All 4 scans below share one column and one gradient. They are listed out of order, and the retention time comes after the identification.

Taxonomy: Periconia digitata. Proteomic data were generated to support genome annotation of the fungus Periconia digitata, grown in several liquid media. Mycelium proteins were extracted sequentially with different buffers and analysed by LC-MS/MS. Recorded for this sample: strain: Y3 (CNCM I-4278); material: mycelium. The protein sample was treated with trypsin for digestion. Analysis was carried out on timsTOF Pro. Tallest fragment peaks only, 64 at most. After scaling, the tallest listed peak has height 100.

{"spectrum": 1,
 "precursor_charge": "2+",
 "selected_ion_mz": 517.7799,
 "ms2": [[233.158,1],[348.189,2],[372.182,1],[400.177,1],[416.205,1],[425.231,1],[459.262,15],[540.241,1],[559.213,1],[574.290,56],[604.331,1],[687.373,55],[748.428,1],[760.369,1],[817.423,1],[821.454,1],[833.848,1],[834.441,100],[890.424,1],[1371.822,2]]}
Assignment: SIFIDANVR (prob. 0.99)
Ion assignments: {"b3": 348.189, "int(DANV)": 400.177, "y4": 459.262, "y5": 574.290, "y6": 687.373, "y7": 834.441}
tR = 26.6 min

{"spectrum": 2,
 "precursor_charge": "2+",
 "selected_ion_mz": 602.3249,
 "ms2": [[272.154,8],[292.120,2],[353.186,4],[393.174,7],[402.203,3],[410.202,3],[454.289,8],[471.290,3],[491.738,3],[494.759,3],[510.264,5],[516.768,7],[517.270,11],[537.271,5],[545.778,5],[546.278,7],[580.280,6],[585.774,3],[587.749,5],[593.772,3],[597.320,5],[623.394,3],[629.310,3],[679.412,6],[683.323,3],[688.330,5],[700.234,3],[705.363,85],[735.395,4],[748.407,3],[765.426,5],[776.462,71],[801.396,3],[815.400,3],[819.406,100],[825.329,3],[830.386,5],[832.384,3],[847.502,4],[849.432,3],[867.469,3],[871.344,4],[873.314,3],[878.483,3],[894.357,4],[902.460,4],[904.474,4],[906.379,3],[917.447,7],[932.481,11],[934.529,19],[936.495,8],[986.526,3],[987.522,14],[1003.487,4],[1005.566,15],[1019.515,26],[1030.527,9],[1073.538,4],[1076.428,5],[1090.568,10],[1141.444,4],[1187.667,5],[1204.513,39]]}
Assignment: IASINPAAYQR (prob. 0.99)
Ion assignments: {"b3": 272.154, "y6^2+": 353.186, "y7^2+": 410.202, "y9^2+": 510.264, "y4": 537.271, "y10^2+": 545.778, "y6-NH3": 688.330, "y6": 705.363, "y7": 819.406, "y8": 932.481, "y9": 1019.515, "y10-NH3": 1073.538, "y10": 1090.568}
tR = 19.3 min

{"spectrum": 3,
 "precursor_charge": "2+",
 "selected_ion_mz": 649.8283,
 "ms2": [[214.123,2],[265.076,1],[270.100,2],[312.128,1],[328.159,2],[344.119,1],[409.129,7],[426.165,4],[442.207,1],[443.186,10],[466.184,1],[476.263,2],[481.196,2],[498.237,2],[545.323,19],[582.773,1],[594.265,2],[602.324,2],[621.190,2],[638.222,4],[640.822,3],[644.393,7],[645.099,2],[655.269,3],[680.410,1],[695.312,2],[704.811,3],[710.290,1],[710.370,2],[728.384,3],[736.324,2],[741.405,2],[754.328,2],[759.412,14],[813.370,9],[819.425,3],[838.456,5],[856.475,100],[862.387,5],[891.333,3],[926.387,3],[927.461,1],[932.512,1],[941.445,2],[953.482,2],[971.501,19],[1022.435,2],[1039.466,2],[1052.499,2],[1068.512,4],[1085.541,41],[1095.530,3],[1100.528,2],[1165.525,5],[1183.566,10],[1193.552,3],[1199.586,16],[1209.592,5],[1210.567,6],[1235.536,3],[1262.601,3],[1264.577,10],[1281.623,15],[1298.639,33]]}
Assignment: VNNDPDVGDLLK (prob. 0.99)
Ion assignments: {"b3": 328.159, "int(NND)": 344.119, "b4-NH3": 426.165, "b4": 443.186, "y5": 545.323, "p-H2O^2+": 640.822, "y6": 644.393, "b6": 655.269, "b7-H2O": 736.324, "y7-H2O": 741.405, "b7": 754.328, "y7": 759.412, "y8-H2O": 838.456, "y8": 856.475, "b9": 926.387, "y9-H2O": 953.482, "y9": 971.501, "b10-NH3": 1022.435, "b10": 1039.466, "y10-NH3": 1068.512, "y10": 1085.541, "y11": 1199.586}
tR = 28.2 min

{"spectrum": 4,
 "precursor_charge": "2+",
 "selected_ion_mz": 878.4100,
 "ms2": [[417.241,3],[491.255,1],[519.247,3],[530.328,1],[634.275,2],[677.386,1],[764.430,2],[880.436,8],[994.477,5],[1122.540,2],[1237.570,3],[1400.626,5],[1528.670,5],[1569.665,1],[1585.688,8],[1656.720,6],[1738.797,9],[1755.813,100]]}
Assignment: VAGQYDQDDSFIELR (prob. 0.99)
Ion assignments: {"y3": 417.241, "a5": 491.255, "b5": 519.247, "y4": 530.328, "b6": 634.275, "y5": 677.386, "y6": 764.430, "y8": 994.477, "y9": 1122.540, "y10": 1237.570, "y11": 1400.626, "y12": 1528.670, "y13": 1585.688, "y14": 1656.720}
tR = 30.8 min